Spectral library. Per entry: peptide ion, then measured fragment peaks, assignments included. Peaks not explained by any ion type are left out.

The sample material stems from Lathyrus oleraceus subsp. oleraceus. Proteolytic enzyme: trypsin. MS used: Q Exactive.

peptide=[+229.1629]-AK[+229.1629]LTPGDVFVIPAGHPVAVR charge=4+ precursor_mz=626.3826
mz:110.072 int:74 "imm H"
mz:120.081 int:111 "imm F"
mz:158.092 int:13 "y1-NH3"
mz:167.093 int:27 "internal GH-CO"
mz:169.133 int:22 "internal PV-CO"
mz:175.119 int:39 "y1"
mz:195.087 int:11 "internal GH"
mz:197.128 int:21 "internal PV"
mz:226.119 int:12 "internal PAG"
mz:230.170 int:161 "whole tag"
mz:268.165 int:28 "internal PVA"
mz:270.108 int:30 "internal PGD"
mz:273.212 int:14 "a1"
mz:328.198 int:11 "y3-NH3"
mz:345.225 int:11 "y3"
mz:363.177 int:40 "internal PAGH"
mz:524.317 int:17 "y5-NH3"
mz:541.345 int:128 "y5"
mz:735.425 int:22 "y7"
mz:743.556 int:20 "a3"
mz:771.550 int:36 "b3"
mz:806.462 int:38 "y8"
mz:844.600 int:22 "a4"
mz:872.597 int:155 "b4"
mz:903.515 int:179 "y9"
mz:1016.603 int:22 "y10"
mz:1026.669 int:14 "b6"
mz:1141.702 int:999 "b7"
mz:1212.769 int:27 "a8"
mz:1240.772 int:360 "b8"
mz:1359.839 int:55 "a9"
mz:1387.843 int:159 "b9"
mz:1486.902 int:18 "b10"
Reliability: 0.99

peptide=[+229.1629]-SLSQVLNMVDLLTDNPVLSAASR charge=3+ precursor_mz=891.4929
mz:158.093 int:34 "y1-NH3"
mz:169.134 int:59 "internal PV-CO"
mz:175.119 int:101 "y1"
mz:183.113 int:25 "internal LS-H2O"
mz:197.128 int:54 "internal PV"
mz:201.124 int:36 "internal LS"
mz:218.096 int:36 "internal NM-CO"
mz:228.134 int:118 "internal QV"
mz:229.118 int:34 "internal DL"
mz:230.170 int:109 "whole tag"
mz:245.125 int:28 "y2-NH3"
mz:246.091 int:64 "internal NM"
mz:262.151 int:39 "y2"
mz:317.203 int:39 "b1"
mz:333.188 int:33 "y3"
mz:345.158 int:26 "internal NMV"
mz:346.143 int:42 "internal MVD"
mz:402.291 int:32 "a2"
mz:404.225 int:48 "y4"
mz:430.287 int:90 "b2"
mz:460.186 int:28 "internal NMVD"
mz:491.257 int:110 "y5"
mz:499.307 int:45 "b3-H2O"
mz:517.318 int:111 "b3"
mz:587.317 int:23 "y6-NH3"
mz:604.341 int:105 "y6"
mz:617.381 int:92 "a4"
mz:627.365 int:75 "b4-H2O"
mz:645.377 int:764 "b4"
mz:703.410 int:26 "y7"
mz:716.450 int:102 "a5"
mz:744.446 int:999 "b5"
mz:800.463 int:286 "y8"
mz:857.530 int:493 "b6"
mz:897.482 int:45 "y9-NH3"
mz:914.506 int:328 "y9"
mz:943.578 int:28 "a7"
mz:971.574 int:347 "b7"
mz:1029.531 int:142 "y10"
mz:1102.617 int:348 "b8"
mz:1130.581 int:250 "y11"
mz:1243.668 int:126 "y12"
mz:1316.709 int:111 "b10"
mz:1356.753 int:60 "y13"
mz:1471.784 int:82 "y14"
Reliability: 0.99

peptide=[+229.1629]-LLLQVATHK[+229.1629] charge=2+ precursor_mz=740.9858
mz:110.072 int:164 "imm H"
mz:230.170 int:999 "whole tag"
mz:343.254 int:418 "b1"
mz:376.275 int:325 "y1"
mz:456.339 int:230 "b2"
mz:513.336 int:150 "y2"
mz:569.423 int:140 "b3"
mz:614.381 int:137 "y3"
mz:697.479 int:278 "b4"
Reliability: 0.99

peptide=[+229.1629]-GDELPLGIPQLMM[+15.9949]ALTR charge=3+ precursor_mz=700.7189
mz:158.092 int:17 "y1-NH3"
mz:175.119 int:94 "y1"
mz:183.149 int:96 "internal LP-CO"
mz:198.124 int:79 "internal PQ-CO"
mz:211.144 int:48 "internal LP"
mz:226.118 int:310 "internal PQ"
mz:230.170 int:42 "whole tag"
mz:242.150 int:17 "internal QL"
mz:259.140 int:47 "y2-NH3"
mz:268.165 int:122 "internal PLG"
mz:276.166 int:44 "y2"
mz:339.202 int:124 "internal IPQ"
mz:389.251 int:26 "y3"
mz:402.218 int:280 "b2"
mz:460.287 int:73 "y4"
mz:470.243 int:24 "internal PQLM"
mz:503.266 int:174 "a3"
mz:531.261 int:699 "b3"
mz:543.325 int:84 "y5-CH4SO"
mz:607.322 int:29 "y5"
mz:616.350 int:194 "a4"
mz:626.335 int:47 "b4-H2O"
mz:644.345 int:999 "b4"
mz:674.365 int:188 "y6-CH4SO"
mz:738.362 int:51 "y6"
mz:741.397 int:159 "b5"
mz:787.449 int:289 "y7-CH4SO"
mz:826.487 int:97 "a6"
mz:851.446 int:64 "y7"
mz:854.482 int:171 "b6"
mz:883.508 int:29 "a7"
mz:898.483 int:63 "y16-H2O^2"
mz:911.503 int:433 "b7"
mz:915.508 int:141 "y8-CH4SO"
mz:961.494 int:34 "y8-H2O"
mz:979.508 int:34 "y8"
mz:1012.561 int:631 "y9-CH4SO"
mz:1024.587 int:37 "b8"
mz:1076.561 int:62 "y9"
mz:1182.672 int:28 "y11-CH4SO"
Reliability: 0.95